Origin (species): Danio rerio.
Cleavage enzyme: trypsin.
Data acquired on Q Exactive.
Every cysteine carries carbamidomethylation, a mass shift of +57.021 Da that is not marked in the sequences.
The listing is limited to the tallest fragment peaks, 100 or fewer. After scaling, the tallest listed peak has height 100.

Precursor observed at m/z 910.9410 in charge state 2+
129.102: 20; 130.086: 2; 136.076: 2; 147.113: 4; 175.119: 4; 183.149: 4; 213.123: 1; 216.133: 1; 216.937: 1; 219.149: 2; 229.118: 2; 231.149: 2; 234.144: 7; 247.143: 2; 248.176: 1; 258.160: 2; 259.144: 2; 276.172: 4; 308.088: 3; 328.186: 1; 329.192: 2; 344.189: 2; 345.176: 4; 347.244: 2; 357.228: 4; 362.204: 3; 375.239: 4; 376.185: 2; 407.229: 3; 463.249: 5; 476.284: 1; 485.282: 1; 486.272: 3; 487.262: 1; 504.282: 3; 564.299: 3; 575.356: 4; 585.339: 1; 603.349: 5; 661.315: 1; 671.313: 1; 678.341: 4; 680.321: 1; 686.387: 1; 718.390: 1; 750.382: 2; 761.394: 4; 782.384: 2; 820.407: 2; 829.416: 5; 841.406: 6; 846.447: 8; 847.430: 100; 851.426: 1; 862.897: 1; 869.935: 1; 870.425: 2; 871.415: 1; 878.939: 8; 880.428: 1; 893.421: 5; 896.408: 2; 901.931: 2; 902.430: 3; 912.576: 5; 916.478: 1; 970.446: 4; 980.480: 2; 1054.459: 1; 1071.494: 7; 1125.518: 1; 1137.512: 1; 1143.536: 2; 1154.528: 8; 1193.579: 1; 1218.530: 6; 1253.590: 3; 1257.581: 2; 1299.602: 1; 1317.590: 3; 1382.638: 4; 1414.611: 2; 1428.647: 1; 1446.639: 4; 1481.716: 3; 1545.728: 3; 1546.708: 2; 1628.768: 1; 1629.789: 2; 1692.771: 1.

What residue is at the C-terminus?
That is lysine (K).

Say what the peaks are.
y1-H2O at 129.102, precursor-CH4SO 2+ at 878.939, y10-CH4SO at 1154.528, y9 at 1071.494, y2 at 234.144, y10 at 1218.530, y7 at 841.406, b5 at 603.349, y4 at 463.249, y6 at 678.341, b3 at 375.239, a5 at 575.356, y8 at 970.446, y12-CH4SO at 1382.638, y1 at 147.113, b2 at 276.172, b3-H2O at 357.228, y3-NH3 at 345.176, y12 at 1446.639, y5 at 564.299, y11 at 1317.590, b4 at 504.282, y13-CH4SO at 1481.716, precursor-NH3 2+ at 902.430, y3 at 362.204, b4-H2O at 486.272, y3-H2O at 344.189, b8 at 980.480, internal FVE at 376.185, y1-NH3 at 130.086, precursor-H2O 2+ at 901.931, b6 at 750.382, b10 at 1257.581, b9 at 1143.536, a3 at 347.244, b2-H2O at 258.160, b2-NH3 at 259.144, imm(Y) at 136.076, b8-CH4SO at 916.478, b6-CH4SO at 686.387, y14-CH4SO at 1628.768, a4 at 476.284, b5-H2O at 585.339, b7 at 851.426, b10-CH4SO at 1193.579, y2-H2O at 216.133, y9-NH3 at 1054.459, internal VEV at 328.186, y6-NH3 at 661.315, b9-H2O at 1125.518, a2 at 248.176, y14 at 1692.771

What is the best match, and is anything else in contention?
KFVEVM[Oxidation]TEYNTTQSK - almost certain, 99%

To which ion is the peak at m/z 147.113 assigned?
m/z 147.113, ion y1, the last residue (K), charge 1+.